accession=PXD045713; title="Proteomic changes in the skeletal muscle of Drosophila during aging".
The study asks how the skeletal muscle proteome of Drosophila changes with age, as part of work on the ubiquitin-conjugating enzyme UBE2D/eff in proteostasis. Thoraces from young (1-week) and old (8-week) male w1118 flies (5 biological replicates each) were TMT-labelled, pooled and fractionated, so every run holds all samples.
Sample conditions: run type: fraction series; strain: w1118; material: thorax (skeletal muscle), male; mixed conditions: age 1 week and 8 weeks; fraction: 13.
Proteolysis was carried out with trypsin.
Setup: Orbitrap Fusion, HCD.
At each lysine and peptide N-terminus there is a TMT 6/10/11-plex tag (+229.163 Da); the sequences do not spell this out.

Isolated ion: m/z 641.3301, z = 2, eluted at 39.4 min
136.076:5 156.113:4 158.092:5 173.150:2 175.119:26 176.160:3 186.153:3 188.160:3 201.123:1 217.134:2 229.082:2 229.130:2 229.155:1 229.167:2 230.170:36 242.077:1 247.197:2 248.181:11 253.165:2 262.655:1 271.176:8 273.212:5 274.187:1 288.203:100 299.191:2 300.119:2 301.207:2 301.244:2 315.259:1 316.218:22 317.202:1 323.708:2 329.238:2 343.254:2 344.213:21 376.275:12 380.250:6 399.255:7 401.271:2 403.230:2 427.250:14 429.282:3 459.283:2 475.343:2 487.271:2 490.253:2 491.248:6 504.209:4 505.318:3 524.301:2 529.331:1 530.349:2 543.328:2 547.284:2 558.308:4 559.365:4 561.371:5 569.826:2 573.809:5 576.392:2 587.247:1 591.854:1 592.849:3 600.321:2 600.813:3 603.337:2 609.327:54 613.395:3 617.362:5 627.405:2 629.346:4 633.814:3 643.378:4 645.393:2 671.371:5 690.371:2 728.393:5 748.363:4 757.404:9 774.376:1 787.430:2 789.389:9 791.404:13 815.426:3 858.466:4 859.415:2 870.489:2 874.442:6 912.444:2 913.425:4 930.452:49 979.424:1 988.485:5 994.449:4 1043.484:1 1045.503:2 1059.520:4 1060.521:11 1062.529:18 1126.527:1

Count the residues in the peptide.
Residues: 9.

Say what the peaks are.
y1 (175.119), y2 (288.203), y3 (403.230), y5 (547.284), y7 (791.404), b1 (344.213), b2 (491.248), b7 (994.449), y1-NH3 (158.092), y2-NH3 (271.176), y8-CH4SO (874.442), b2-CH4SO (427.250), b3-CH4SO (524.301), b4-CH4SO (671.371), b5-CH4SO (728.393), b5-H2O (774.376), b6-CH4SO (815.426), b7-CH4SO (930.452), a1 (316.218), p-CH4SO²⁺ (609.327), internal PFGSD (504.209), tag ion (230.170)

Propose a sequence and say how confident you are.
NM(+15.99)PFGSDLR [0.99]

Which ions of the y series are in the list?
y1, y2, y3, y5 and y7.

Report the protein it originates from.
Peroxidase (Pxd, Q01603), residues 506 to 514.

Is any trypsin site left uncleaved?
No site was missed.